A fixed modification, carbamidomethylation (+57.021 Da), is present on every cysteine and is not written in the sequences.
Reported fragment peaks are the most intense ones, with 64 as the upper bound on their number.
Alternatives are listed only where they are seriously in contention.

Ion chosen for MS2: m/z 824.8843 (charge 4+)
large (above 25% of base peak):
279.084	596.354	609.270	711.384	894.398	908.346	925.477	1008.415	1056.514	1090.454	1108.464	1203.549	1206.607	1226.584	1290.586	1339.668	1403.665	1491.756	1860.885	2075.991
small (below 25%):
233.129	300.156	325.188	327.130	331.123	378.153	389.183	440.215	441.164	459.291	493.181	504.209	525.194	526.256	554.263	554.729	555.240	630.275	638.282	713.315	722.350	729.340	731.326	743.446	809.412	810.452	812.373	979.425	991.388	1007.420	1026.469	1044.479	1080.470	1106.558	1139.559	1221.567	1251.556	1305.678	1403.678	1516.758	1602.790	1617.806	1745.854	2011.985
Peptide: M[Oxidation]MVDKDGDVTITNDGATILSM[Oxidation]MDVDHQIAK
Estimated probability: 45%
Could also be: MM[Oxidation]VDKDGDVTITNDGATILSM[Oxidation]MDVDHQIAK - 45%
Source protein: T-complex protein 1 subunit epsilon (Cct5, P80316)
Protein positions: 60-89
Labelled peaks for the first candidate: b_2 279.08, b_3 378.15, y_4 459.29, b_4 493.18, b_9 2+ 504.21, b_10 2+ 554.73, y_5 596.35, y_6 711.38, y_14 2+ 809.41, y_7 810.45, b_8 908.35, y_8 925.48, a_9 979.43, b_9 1007.42, y_9 1056.51, a_10 1080.47, b_10-H2O 1090.45, b_10 1108.46, y_10-CH4SO 1139.56, y_10 1203.55, b_11 1221.57, y_11-CH4SO 1226.58, y_11 1290.59, y_12-CH4SO 1339.67, y_12 1403.67, y_13 1516.76, y_14 1617.81, y_16 1745.85, y_17 1860.89, y_19-CH4SO 2011.99, y_19 2075.99

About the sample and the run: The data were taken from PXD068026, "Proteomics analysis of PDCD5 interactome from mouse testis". Species: Mus musculus. Experimental condition: material: testis; genotype: wild type; extract: PDCD5 immunoprecipitate. The digest was prepared with trypsin. Run on Q Exactive Plus. Fragment peaks have been charge-reduced to 1+ wherever their charge could be determined.